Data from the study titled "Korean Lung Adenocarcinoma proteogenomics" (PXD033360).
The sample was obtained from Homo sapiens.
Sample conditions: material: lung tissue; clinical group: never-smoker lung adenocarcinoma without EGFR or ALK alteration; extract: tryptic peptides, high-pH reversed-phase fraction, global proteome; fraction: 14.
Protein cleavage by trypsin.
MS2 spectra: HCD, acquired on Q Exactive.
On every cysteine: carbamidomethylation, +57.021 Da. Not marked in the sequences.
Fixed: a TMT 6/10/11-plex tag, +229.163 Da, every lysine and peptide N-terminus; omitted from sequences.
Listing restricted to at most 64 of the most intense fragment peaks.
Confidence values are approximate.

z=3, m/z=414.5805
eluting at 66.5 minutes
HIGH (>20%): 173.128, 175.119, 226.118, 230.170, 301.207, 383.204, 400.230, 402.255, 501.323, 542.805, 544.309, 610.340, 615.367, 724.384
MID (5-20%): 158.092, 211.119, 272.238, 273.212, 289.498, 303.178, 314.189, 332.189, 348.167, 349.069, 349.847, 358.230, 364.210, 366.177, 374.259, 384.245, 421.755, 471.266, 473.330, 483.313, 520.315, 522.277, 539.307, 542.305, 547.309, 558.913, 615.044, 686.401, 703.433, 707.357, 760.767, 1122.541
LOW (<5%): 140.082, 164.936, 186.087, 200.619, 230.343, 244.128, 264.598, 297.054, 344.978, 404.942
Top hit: ATVNARPQR
Estimated probability: 99%
Modifications: only the fixed ones | Elemental formula: C49[13C]4H93N18[15N]O15 | Theoretical neutral mass: 1240.7203 Da | Explained intensity: 70% | Organism: Homo sapiens | Precursor neutral mass: 1240.720 Da | Order not shown by the fragments: none
Ion assignments: 158.092 -> y(1)-NH3, 175.119 -> y(1), 186.087 -> internal NA, 200.619 -> y(3) 2+, 226.118 -> internal PQ, 230.170 -> whole tag, 273.212 -> a(1), 301.207 -> b(1), 303.178 -> y(2), 314.189 -> y(5) 2+, 374.259 -> a(2), 383.204 -> y(3)-NH3, 384.245 -> b(2)-H2O, 400.230 -> y(3), 402.255 -> b(2), 421.755 -> b(6) 2+, 471.266 -> y(8) 2+, 473.330 -> a(3), 483.313 -> b(3)-H2O, 501.323 -> b(3), 539.307 -> y(4)-NH3, 610.340 -> y(5)-NH3, 615.367 -> b(4), 686.401 -> b(5), 724.384 -> y(6)-NH3